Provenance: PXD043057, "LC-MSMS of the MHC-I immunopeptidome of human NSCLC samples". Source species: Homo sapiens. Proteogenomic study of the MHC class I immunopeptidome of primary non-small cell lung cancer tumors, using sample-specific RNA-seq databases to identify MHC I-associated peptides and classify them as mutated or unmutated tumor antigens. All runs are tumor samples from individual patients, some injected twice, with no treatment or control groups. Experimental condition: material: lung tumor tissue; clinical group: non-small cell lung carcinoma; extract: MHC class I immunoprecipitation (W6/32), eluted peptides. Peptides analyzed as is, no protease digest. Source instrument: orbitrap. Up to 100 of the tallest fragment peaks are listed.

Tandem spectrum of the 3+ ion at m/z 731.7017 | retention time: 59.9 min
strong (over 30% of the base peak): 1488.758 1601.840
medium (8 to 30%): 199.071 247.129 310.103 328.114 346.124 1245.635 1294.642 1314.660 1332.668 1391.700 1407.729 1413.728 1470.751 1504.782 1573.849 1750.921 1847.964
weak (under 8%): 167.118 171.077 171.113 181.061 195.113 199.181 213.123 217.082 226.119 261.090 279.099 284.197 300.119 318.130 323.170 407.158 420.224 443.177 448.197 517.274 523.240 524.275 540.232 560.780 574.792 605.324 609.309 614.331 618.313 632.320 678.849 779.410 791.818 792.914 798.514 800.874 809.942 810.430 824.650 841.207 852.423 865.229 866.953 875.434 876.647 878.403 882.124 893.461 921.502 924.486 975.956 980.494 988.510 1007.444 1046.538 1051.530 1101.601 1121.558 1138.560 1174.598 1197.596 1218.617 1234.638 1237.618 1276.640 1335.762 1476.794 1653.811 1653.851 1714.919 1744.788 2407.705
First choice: [Acetyl]-SSEPPPPPQPPTHQASVGLLD
Reliability: strong, 90%
PTMs: acetylation on the N-terminus
Formula: C97H149N25O33
Share of listed intensity explained: 18%
Bonds covered: 6 of 20
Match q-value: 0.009
Protein match: Calcium-regulated heat-stable protein 1 (CARHSP1, Q9Y2V2)
Location: 2-22
Taxon: Homo sapiens
Neutral mass: 2192.083 Da
Peak assignments:
- y(2), 247.129
- y(12), 1234.638
- y(16), 1653.851
- y(17), 1750.921
- y(18), 1847.964
- y(18)^2, 924.486
- b(2), 217.082
- b(3), 346.124
- b(4), 443.177
- b(5), 540.232
- y(11)-NH3^2, 560.780
- y(12)-NH3^2, 609.309
- y(17)-H2O^2, 866.953
- y(19)-NH3^2, 980.494
- b(2)-H2O, 199.071
- b(3)-H2O, 328.114
- a(3), 318.130